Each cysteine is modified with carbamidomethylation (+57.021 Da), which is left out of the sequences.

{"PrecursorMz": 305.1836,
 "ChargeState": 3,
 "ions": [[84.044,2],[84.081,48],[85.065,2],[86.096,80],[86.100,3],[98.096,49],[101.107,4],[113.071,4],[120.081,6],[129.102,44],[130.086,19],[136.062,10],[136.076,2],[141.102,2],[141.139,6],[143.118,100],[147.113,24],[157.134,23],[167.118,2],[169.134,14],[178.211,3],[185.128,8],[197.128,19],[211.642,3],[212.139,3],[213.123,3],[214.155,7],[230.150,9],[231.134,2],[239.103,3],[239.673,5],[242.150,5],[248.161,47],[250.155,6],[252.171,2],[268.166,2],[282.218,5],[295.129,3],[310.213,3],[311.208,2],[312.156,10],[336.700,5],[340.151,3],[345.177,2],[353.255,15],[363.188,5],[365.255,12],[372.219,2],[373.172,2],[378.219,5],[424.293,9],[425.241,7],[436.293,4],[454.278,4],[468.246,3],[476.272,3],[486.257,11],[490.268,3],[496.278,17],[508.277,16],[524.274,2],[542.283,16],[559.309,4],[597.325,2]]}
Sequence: LLGAPVN[Deamidated]TK
Match confidence: 0.99
Modifications: deamidation on N7 | Monoisotopic mass: 912.5280 Da | Matched intensity: 43% | Neutral mass: 912.529 Da
Peak annotations: imm L/I = 86.096, imm K-NH3 = 84.081, y(2) = 248.161, y(1)-H2O = 129.102, y(1) = 147.113, y(1)-NH3 = 130.086, y(5)-NH3 = 542.283, int(PVN[Deamidated]) = 312.156, y(2)-H2O = 230.150, int(LGA) = 242.150, y(3) = 363.188, imm K = 101.107, y(5) = 559.309, y(3)-H2O = 345.177, y(2)-NH3 = 231.134, int(APV) = 268.166

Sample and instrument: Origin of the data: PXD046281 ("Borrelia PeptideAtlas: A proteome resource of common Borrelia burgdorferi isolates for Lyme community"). The origin of the sample is Borreliella burgdorferi. Conditions of this sample: run type: fraction series; strain: B31-5A4; extract: total proteome, high pH reversed-phase fractionation; fraction: fraction 6.